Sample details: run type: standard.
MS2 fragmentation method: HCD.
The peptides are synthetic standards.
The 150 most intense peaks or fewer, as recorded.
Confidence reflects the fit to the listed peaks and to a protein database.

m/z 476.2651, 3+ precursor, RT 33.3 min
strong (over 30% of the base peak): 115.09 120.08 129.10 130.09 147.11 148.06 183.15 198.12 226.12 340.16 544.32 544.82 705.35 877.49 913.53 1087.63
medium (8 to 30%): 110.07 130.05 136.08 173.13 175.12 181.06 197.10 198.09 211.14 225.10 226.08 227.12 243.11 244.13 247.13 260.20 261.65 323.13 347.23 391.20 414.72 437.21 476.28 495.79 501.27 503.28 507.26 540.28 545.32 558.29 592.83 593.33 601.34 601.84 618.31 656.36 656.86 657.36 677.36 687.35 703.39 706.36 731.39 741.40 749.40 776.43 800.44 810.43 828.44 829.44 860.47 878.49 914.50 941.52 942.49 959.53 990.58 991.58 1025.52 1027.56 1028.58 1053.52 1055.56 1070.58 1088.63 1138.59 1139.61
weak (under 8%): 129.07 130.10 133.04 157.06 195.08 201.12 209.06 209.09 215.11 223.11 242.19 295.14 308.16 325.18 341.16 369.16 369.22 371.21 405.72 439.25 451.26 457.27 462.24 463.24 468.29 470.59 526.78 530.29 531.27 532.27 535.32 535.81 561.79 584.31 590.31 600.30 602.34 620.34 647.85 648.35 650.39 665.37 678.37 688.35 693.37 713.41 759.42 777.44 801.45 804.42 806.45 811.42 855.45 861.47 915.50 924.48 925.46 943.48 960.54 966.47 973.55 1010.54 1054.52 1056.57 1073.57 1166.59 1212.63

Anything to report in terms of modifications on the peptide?
Yes. Reportable: carbamidomethylation on C9.

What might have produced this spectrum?
PQNPITRLC[+57.0215]SLK
Reliability: 99%

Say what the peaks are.
147.11 y1, 260.20 y2, 347.23 y3, 507.26 y4, 620.34 y5, 877.49 y7, 439.25 y7^2, 990.58 y8, 495.79 y8^2, 1087.63 y9, 544.32 y9^2, 601.34 y10^2, 665.37 y11^2, 226.12 b2, 340.16 b3, 437.21 b4, 129.10 y1-18, 130.09 y1-17, 242.19 y2-18, 759.42 y6-17, 860.47 y7-17, 973.55 y8-17, 535.32 y9-18^2, 535.81 y9-17^2, 592.83 y10-17^2, 656.36 y11-18^2, 656.86 y11-17^2, 209.09 b2-17, 323.13 b3-17, 532.27 b9-17^2, 198.12 a2, 470.59 parent-17^3, 173.13 SL-28 internal, 183.15 PI-28 internal, 201.12 SL internal, 211.14 PI internal, 215.11 QN-28 internal, 243.11 QN internal, 325.18 NPI internal, 468.29 PITR internal, 531.27 TRLC[+57.0215] internal, 741.40 PITRLC[+57.0215] internal, 133.04 imm(C(cam)), 130.10 y1-18 iso1, 227.12 b2 iso1, 341.16 b3 iso1, 544.82 y9^2 iso1, 545.32 y9^2 iso2, 593.33 y10-17^2 iso1, 601.84 y10^2 iso1, 602.34 y10^2 iso2, 657.36 y11-17^2 iso1, 861.47 y7-17 iso1, 878.49 y7 iso1, 991.58 y8 iso1, 1088.63 y9 iso1